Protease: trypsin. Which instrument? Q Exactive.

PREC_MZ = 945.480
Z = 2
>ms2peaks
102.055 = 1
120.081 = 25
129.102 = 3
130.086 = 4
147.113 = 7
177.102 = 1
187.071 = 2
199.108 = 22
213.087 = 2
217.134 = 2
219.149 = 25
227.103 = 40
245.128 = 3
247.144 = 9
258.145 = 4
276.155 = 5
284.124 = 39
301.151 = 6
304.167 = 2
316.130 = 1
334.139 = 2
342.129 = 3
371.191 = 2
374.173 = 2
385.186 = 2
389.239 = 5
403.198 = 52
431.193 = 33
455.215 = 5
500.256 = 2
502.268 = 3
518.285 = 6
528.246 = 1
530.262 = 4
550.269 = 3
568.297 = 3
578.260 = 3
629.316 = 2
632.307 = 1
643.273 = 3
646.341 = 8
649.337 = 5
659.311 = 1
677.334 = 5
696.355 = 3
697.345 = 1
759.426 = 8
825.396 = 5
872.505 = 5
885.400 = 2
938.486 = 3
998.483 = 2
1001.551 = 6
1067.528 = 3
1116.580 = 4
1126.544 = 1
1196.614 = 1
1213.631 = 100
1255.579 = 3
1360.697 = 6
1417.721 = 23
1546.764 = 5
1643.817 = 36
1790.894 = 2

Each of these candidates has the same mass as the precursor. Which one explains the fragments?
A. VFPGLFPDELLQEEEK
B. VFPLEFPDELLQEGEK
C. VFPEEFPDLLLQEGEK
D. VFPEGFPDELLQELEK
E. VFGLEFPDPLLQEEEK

D (VFPEGFPDELLQELEK). The matched b and y ions number 6 for A, 6 for B, 7 for C, 18 for D and 6 for E.

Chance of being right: 99%
Marked peaks: 147.113 is y(1), 276.155 is y(2), 389.239 is y(3), 518.285 is y(4), 646.341 is y(5), 759.426 is y(6), 872.505 is y(7), 1001.551 is y(8), 1116.580 is y(9), 1213.631 is y(10), 1360.697 is y(11), 1417.721 is y(12), 1546.764 is y(13), 1643.817 is y(14), 1790.894 is y(15), 247.144 is b(2), 530.262 is b(5), 677.334 is b(6), 129.102 is y(1)-H2O, 130.086 is y(1)-NH3, 258.145 is y(2)-H2O, 629.316 is y(5)-NH3, 1196.614 is y(10)-NH3, 219.149 is a(2), 502.268 is a(5), 649.337 is a(6), 187.071 is int(EG), 199.108 is int(PE-CO), 213.087 is int(PD), 217.134 is int(FP-CO), 227.103 is int(PE), 245.128 is int(FP), 284.124 is int(PEG), 316.130 is int(EGF-H2O), 334.139 is int(EGF), 342.129 is int(PDE), 371.191 is int(LQE), 374.173 is int(FPE), 431.193 is int(FPEG), 455.215 is int(PDEL), 528.246 is int(PEGFP), 568.297 is int(PDELL), 643.273 is int(PEGFPD), 696.355 is int(PDELLQ), 102.055 is immonium E, 120.081 is immonium F